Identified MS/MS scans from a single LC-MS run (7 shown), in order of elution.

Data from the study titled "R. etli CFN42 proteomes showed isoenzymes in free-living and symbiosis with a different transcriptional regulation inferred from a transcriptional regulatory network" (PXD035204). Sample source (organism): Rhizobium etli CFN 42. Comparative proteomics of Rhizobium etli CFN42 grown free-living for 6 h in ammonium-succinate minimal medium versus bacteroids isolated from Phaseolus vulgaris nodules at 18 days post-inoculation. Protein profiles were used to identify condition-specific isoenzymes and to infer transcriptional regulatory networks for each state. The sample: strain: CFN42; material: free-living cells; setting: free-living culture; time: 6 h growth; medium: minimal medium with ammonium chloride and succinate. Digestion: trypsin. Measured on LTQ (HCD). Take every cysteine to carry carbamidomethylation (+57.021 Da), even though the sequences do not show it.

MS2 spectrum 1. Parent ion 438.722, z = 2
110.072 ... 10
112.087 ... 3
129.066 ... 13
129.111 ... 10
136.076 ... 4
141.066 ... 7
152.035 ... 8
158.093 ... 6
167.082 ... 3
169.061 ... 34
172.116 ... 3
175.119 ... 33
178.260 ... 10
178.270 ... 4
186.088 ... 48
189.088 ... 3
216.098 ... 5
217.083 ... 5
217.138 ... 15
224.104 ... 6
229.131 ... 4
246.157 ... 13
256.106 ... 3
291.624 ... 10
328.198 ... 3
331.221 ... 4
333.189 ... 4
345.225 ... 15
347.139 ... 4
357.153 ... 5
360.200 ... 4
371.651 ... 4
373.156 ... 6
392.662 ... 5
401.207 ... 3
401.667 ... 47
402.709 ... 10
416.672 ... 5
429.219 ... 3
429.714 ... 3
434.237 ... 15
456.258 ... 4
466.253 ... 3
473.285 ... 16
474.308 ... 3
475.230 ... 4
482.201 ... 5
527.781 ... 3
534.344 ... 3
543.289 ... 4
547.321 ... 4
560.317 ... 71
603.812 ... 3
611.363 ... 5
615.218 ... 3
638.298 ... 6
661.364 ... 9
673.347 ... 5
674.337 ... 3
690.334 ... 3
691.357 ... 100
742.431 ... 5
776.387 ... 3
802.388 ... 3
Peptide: GQMSQVAR
Confidence: 99%
Calculated monoisotopic mass: 875.4283 Da
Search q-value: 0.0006
Fragment annotation: 112.087 [R-NH3 immonium], 158.093 [a2], 169.061 [b2-NH3], 175.119 [y1], 186.088 [b2], 216.098 [internal-SQ], 229.131 [y2-NH3], 246.157 [y2], 328.198 [y3-NH3], 345.225 [y3], 347.139 [internal-QMS], 401.207 [y7-H2O^2], 429.714 [precursor-H2O^2], 456.258 [y4-NH3], 473.285 [y4], 543.289 [y5-NH3], 560.317 [y5], 673.347 [y6-H2O], 674.337 [y6-NH3], 691.357 [y6], 802.388 [y7-NH3]
Probable co-eluting peptide: TDNITTGR [z=2] - 217.083 [b2], 333.189 [y3], 434.237 [y4], 547.321 [y5], 661.364 [y6], 776.387 [y7]

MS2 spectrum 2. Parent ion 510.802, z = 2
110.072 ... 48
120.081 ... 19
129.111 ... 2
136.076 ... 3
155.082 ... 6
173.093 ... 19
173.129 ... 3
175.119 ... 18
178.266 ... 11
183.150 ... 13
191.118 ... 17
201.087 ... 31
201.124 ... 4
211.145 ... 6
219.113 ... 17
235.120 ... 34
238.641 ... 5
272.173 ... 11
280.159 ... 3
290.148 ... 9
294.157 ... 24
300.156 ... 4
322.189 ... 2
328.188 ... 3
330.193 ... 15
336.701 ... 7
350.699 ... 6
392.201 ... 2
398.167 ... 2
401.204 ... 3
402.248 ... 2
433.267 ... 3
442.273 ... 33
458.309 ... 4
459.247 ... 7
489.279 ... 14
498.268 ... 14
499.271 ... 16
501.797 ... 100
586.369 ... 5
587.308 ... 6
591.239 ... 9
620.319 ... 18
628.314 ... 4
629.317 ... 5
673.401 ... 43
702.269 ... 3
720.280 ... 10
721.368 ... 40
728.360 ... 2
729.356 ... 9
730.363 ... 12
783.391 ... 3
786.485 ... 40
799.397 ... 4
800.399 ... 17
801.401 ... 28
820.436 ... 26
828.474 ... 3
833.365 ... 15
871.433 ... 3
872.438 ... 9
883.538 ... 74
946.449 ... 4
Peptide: HPLSQALVR
Confidence: 99%
Calculated monoisotopic mass: 1019.5876 Da
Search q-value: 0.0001
Fragment annotation: 110.072 [H immonium], 173.129 [internal-LS-CO], 175.119 [y1], 183.150 [internal-PL-CO], 201.124 [internal-LS], 211.145 [internal-PL], 235.120 [b2], 330.193 [b3-H2O], 433.267 [y8-H2O^2], 442.273 [y8^2], 458.309 [y4], 501.797 [precursor-H2O^2], 586.369 [y5], 673.401 [y6], 786.485 [y7], 828.474 [b8-H2O], 883.538 [y8]

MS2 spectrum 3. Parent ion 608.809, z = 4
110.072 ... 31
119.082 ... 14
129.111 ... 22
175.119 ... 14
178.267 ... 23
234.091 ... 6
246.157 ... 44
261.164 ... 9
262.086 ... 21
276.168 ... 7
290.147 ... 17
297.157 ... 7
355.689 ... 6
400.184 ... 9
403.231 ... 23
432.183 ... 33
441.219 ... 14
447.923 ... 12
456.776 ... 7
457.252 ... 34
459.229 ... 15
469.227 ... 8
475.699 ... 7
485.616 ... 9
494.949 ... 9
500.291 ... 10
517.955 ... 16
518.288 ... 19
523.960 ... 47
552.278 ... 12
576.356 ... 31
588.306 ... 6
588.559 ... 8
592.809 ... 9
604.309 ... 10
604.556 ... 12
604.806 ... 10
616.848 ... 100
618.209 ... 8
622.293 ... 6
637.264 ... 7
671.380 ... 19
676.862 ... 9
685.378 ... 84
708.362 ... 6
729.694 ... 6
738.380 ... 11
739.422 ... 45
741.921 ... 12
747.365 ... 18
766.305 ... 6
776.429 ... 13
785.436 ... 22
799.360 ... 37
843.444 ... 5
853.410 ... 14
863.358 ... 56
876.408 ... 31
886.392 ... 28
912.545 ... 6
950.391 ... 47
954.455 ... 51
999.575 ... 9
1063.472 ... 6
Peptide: ANDRPRPVVLNHLSPEEM[Oxidation]DAR
Confidence: 90%
Calculated monoisotopic mass: 2431.2026 Da
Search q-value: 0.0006
Fragment annotation: 110.072 [H immonium], 175.119 [y1], 246.157 [y2], 355.689 [b6^2], 400.184 [y7-CH4SO^2], 432.183 [y7^2], 457.252 [b12^3], 475.699 [y8^2], 494.949 [b13^3], 523.960 [b14^3], 592.809 [precursor-CH4SO^4], 604.309 [precursor-H2O^4], 604.556 [precursor-NH3^4], 604.806 [precursor-NH3^4 13C], 616.848 [b11^2], 618.209 [internal-PEEM[Oxidation]D], 637.264 [y5], 676.862 [b12-NH3^2], 685.378 [b12^2], 729.694 [b19^3], 741.921 [b13^2], 766.305 [y6], 776.429 [b14-H2O^2], 785.436 [b14^2], 799.360 [y7-CH4SO], 853.410 [y15-NH3^2], 863.358 [y7], 886.392 [y8-CH4SO], 950.391 [y8], 1063.472 [y9]

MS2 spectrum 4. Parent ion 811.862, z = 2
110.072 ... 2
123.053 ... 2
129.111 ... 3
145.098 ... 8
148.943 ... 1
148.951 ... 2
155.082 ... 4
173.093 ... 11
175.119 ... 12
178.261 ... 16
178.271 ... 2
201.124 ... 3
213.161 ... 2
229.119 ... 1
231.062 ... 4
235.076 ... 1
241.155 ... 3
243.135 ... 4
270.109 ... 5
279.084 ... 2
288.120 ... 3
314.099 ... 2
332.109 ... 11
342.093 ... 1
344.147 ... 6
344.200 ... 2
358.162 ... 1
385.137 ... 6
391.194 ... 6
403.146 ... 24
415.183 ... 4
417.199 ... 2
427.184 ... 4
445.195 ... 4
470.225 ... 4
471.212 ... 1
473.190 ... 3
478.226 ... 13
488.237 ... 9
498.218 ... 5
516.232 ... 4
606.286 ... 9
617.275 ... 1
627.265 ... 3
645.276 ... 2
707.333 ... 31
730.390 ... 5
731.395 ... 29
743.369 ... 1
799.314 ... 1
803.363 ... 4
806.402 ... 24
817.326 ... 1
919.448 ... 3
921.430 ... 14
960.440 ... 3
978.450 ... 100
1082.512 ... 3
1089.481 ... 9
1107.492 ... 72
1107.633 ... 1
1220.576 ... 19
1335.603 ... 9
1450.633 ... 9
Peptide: ATDDLEGDVTQSSER
Confidence: 99%
Calculated monoisotopic mass: 1621.7067 Da
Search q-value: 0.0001
Fragment annotation: 145.098 [a2], 155.082 [b2-H2O], 173.093 [b2], 175.119 [y1], 201.124 [internal-VT], 229.119 [internal-DL], 231.062 [internal-DD], 243.135 [internal-LE], 270.109 [b3-H2O], 288.120 [b3], 314.099 [internal-TDD-H2O], 332.109 [internal-TDD], 344.147 [internal-DDL], 358.162 [internal-DLE], 385.137 [b4-H2O], 391.194 [y3], 403.146 [b4], 415.183 [internal-DLEG], 445.195 [internal-TDDL], 473.190 [internal-DDLE], 478.226 [y4], 488.237 [a5], 498.218 [b5-H2O], 516.232 [b5], 606.286 [y5], 617.275 [a6], 627.265 [b6-H2O], 645.276 [b6], 707.333 [y6], 799.314 [b8-H2O], 806.402 [y7], 817.326 [b8], 921.430 [y8], 960.440 [y9-H2O], 978.450 [y9], 1089.481 [y10-H2O], 1107.492 [y10], 1220.576 [y11], 1335.603 [y12], 1450.633 [y13]

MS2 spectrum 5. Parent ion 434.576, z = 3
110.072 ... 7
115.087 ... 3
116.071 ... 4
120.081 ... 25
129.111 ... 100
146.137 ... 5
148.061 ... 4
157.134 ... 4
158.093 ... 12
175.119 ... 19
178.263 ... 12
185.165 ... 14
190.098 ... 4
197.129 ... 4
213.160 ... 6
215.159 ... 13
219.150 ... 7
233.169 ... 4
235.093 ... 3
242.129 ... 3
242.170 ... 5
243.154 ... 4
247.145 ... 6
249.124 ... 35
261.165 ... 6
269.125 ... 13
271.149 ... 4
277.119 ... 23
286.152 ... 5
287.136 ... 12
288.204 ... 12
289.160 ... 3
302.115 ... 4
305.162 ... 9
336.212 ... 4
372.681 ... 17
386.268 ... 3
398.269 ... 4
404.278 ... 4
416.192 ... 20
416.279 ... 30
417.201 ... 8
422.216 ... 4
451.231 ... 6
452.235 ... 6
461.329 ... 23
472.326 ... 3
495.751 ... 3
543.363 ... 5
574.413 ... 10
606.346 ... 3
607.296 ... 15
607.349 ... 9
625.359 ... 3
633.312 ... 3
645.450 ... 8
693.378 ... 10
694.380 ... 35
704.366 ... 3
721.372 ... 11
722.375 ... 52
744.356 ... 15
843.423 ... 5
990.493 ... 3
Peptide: VLVFVHGFNNR
Confidence: 99%
Calculated monoisotopic mass: 1300.7040 Da
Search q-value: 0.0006
Fragment annotation: 110.072 [H immonium], 120.081 [F immonium], 158.093 [y1-NH3], 175.119 [y1], 185.165 [a2], 213.160 [b2], 289.160 [y2], 372.681 [y6^2], 422.216 [y7^2], 495.751 [y8^2], 607.296 [y5], 744.356 [y6], 843.423 [y7], 990.493 [y8]

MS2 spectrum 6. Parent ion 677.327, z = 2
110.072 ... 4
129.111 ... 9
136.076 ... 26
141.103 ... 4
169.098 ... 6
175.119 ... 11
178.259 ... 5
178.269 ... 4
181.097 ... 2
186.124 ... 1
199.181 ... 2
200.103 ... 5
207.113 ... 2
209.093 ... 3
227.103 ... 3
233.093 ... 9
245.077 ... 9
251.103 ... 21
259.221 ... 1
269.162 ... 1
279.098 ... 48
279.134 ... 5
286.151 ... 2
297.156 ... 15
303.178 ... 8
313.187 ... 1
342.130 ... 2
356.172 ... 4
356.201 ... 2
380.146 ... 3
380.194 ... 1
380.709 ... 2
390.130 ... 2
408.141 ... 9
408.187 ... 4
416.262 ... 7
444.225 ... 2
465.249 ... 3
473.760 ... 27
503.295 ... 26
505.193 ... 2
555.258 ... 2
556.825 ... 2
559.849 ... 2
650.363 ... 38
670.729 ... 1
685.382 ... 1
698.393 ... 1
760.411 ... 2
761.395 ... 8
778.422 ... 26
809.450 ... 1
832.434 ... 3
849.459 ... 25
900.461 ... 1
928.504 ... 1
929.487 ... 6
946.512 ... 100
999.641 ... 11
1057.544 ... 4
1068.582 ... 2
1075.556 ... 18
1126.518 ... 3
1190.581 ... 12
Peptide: YDEPAQFSLQR
Confidence: 99%
Calculated monoisotopic mass: 1352.6361 Da
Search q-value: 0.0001
Fragment annotation: 136.076 [Y immonium], 141.103 [internal-PA-CO], 169.098 [internal-PA], 175.119 [y1], 200.103 [internal-AQ], 209.093 [internal-EP-H2O], 227.103 [internal-EP], 245.077 [internal-DE], 251.103 [a2], 279.098 [b2], 286.151 [y2-NH3], 297.156 [internal-PAQ], 303.178 [y2], 342.130 [internal-DEP], 380.146 [a3], 380.709 [y6-H2O^2], 390.130 [b3-H2O], 408.141 [b3], 416.262 [y3], 444.225 [internal-PAQF], 465.249 [y8-NH3^2], 473.760 [y8^2], 503.295 [y4], 505.193 [b4], 650.363 [y5], 760.411 [y6-H2O], 761.395 [y6-NH3], 778.422 [y6], 832.434 [y7-NH3], 849.459 [y7], 928.504 [y8-H2O], 929.487 [y8-NH3], 946.512 [y8], 1057.544 [y9-H2O], 1075.556 [y9], 1190.581 [y10]

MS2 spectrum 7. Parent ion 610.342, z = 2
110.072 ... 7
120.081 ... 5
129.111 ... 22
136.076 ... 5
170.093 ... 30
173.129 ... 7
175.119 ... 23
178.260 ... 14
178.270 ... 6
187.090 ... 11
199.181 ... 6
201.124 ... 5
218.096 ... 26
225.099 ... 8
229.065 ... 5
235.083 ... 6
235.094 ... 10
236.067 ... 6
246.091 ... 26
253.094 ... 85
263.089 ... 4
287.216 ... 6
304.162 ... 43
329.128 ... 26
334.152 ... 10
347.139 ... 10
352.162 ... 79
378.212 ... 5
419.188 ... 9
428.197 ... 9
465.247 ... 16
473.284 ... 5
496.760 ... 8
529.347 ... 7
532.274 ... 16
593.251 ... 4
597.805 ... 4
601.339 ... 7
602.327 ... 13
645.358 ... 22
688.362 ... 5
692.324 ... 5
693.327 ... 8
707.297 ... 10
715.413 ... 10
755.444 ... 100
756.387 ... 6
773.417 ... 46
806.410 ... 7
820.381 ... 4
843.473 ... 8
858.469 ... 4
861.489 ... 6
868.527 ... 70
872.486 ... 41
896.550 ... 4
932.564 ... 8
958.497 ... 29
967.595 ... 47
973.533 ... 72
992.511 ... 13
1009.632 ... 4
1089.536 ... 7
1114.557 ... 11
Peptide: DHVLPELLQR
Confidence: 98%
Calculated monoisotopic mass: 1218.6721 Da
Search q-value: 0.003
Fragment annotation: 110.072 [H immonium], 175.119 [y1], 225.099 [a2], 235.083 [b2-H2O], 253.094 [b2], 334.152 [b3-H2O], 352.162 [b3], 465.247 [b4], 529.347 [y4], 601.339 [precursor-H2O^2], 755.444 [y6], 868.527 [y7], 967.595 [y8]
Probable co-eluting peptide: NMTVQILDER [z=2] - 246.091 [b2], 304.162 [y2], 347.139 [b3], 419.188 [y3], 532.274 [y4], 645.358 [y5], 773.417 [y6], 872.486 [y7], 973.533 [y8]